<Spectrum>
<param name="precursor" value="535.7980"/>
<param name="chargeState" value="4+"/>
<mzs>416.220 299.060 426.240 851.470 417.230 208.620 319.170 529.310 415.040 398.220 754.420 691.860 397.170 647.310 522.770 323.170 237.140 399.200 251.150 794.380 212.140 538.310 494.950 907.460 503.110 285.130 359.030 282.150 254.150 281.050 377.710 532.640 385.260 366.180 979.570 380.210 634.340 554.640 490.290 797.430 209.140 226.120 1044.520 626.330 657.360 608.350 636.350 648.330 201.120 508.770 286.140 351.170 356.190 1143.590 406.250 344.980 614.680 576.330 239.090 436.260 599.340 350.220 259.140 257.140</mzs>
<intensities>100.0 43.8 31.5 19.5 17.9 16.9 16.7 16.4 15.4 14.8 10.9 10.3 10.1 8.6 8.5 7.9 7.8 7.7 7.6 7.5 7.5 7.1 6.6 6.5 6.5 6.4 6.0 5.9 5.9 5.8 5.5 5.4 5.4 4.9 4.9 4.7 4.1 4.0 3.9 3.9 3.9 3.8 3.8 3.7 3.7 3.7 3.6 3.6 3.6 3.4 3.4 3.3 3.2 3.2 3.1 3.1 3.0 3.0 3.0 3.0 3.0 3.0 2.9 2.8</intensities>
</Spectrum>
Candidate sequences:
1) EGLDIHFIHVKPPQLPSGR, 0.99
Calculated monoisotopic mass: 2139.1589 Da
Precursor error: +1.9 ppm
Share of listed intensity explained: 66%
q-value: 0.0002
From protein: Epoxide hydrolase 1 (Ephx1, P07687)
Location: 121-139
Taxon: Rattus norvegicus
Precursor neutral mass: 2139.163 Da
Residues whose order the peaks leave open: E1-I5, H6-I8, H9-V10, S17-R19
Peak labels: 208.620 is y4^2; 226.120 is PQ internal; 251.150 is IH internal; 282.150 is b3-H2O; 286.140 is GLD internal; 319.170 is y3; 323.170 is PPQ internal; 350.220 is IHV internal; 366.180 is DIH internal; 377.710 is y7^2; 397.170 is b4-H2O; 398.220 is y4-H2O; 399.200 is y4-NH3; 416.220 is y4; 417.230 is y8-H2O^2; 426.240 is y8^2; 490.290 is y9^2; 522.770 is b9-H2O^2; 529.310 is y5; 538.310 is y14^3; 599.340 is y11-H2O^2; 608.350 is y11^2; 636.350 is b11-H2O^2; 647.310 is b6-H2O; 657.360 is y6; 754.420 is y7; 794.380 is b7-H2O; 797.430 is b14-H2O^2; 851.470 is y8; 907.460 is b8-H2O; 979.570 is y9; 1044.520 is b9-H2O; 1143.590 is b10-H2O

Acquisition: The biological material was derived from Rattus norvegicus. Protease for the digest: trypsin. Instrument used: Q Exactive HF-X.